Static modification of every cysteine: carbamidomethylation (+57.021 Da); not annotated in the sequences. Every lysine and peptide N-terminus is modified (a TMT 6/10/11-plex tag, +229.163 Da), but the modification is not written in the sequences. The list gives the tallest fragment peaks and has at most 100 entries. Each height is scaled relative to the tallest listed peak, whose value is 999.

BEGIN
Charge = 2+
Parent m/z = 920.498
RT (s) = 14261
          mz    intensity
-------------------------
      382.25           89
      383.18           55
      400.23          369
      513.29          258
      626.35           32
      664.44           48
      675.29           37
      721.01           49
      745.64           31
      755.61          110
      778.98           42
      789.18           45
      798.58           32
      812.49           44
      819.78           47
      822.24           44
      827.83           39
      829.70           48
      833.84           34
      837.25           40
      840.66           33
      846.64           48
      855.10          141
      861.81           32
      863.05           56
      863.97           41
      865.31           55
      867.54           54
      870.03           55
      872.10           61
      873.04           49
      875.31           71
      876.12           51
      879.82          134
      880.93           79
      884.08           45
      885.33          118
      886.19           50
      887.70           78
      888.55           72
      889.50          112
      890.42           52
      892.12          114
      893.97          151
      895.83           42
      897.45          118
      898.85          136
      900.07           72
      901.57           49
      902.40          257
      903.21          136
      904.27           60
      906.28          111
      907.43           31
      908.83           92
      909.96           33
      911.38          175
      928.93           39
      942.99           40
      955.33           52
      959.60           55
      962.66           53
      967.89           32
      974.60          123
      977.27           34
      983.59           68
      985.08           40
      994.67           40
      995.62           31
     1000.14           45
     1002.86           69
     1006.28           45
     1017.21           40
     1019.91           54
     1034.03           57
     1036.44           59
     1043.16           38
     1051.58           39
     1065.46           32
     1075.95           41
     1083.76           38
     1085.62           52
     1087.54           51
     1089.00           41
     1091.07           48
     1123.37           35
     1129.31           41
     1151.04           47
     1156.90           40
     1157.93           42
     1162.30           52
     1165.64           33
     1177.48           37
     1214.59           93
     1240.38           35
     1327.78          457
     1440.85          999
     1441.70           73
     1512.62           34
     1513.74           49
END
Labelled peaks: 513.29 -> y5; 626.35 -> y6; 755.61 -> y7; 983.59 -> y9; 1085.62 -> b9; 1214.59 -> b10; 1327.78 -> b11; 1165.64 -> y11-H2O; 382.25 -> b2-H2O or y4-H2O; 400.23 -> y4 or b2; 1440.85 -> y14 or b12; 911.38 -> precursor-H2O^2
Interpretation: GIEAGAEDLEILPNGL, tentative

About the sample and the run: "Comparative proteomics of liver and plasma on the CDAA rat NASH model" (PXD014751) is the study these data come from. The sample was obtained from Rattus norvegicus. Experimental condition: strain: Han Wistar (RjHan:WI); time: 12 weeks on diet; diet: CDAA and CSAA animals mixed in one TMT plex. Proteins were digested with trypsin. Instrument and fragmentation method: Orbitrap Fusion Lumos, CID. Low-resolution MS/MS; allow 0.5 m/z on fragment masses.